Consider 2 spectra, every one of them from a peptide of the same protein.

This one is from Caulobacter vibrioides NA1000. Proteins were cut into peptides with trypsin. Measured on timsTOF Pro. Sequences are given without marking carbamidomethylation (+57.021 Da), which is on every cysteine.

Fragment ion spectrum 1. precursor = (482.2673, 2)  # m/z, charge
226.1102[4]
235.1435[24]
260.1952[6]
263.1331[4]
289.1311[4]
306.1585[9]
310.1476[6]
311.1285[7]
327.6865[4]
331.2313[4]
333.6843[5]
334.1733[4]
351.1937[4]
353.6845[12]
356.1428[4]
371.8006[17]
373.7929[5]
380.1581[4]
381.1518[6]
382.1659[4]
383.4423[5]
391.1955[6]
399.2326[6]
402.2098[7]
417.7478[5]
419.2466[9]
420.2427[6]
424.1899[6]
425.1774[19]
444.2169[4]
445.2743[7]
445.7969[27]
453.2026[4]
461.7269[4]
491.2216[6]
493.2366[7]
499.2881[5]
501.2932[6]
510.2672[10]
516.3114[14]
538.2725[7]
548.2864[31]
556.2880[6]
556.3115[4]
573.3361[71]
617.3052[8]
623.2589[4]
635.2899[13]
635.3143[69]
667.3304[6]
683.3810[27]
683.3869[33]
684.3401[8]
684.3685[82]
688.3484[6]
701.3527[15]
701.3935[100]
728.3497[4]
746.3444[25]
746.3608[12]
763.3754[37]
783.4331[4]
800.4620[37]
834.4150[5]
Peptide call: YVQGANALK [firm]
Peak labels: y7 701.39, y7-17 684.37, y6 573.34, y8 800.46, a2 235.14, y5 516.31, y4 445.27, y2 260.20, b3 391.20, y5-17 499.29, y7^2+ 351.19, y8-17 783.43, y3 331.23, b2 263.13, y6-17 556.31

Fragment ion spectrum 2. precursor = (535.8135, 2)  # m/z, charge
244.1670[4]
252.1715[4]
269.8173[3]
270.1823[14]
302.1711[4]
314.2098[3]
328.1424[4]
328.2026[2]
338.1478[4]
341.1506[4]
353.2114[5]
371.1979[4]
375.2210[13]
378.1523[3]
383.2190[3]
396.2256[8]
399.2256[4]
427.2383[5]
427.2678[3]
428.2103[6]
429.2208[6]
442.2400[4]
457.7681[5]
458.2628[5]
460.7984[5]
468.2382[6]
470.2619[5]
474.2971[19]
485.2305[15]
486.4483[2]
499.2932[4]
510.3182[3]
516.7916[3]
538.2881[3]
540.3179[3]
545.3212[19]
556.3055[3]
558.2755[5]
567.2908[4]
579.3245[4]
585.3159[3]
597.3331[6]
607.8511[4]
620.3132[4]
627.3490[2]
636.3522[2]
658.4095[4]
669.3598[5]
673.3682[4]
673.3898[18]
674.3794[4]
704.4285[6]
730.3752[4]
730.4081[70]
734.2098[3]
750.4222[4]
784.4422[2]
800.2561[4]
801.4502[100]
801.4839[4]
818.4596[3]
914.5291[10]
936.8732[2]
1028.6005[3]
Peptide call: GVLAGGAAVEVK [firm]
Peak labels: y9 801.45, y8 730.41, y5 545.32, y4 474.30, y7 673.39, b3 270.18, y3 375.22, y10 914.53, b8 597.33, y10^2+ 457.77, b8-18 579.32, int(AVEV) 399.23, b3-18 252.17

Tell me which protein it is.
Methyl-accepting chemotaxis protein (CCNA_02364, A0A0H3CBW6).

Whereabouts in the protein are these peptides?
GVLAGGAAVEVK (264-275), YVQGANALK (760-768).

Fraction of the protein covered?
They account for 21 of the protein's 781 residues (3%).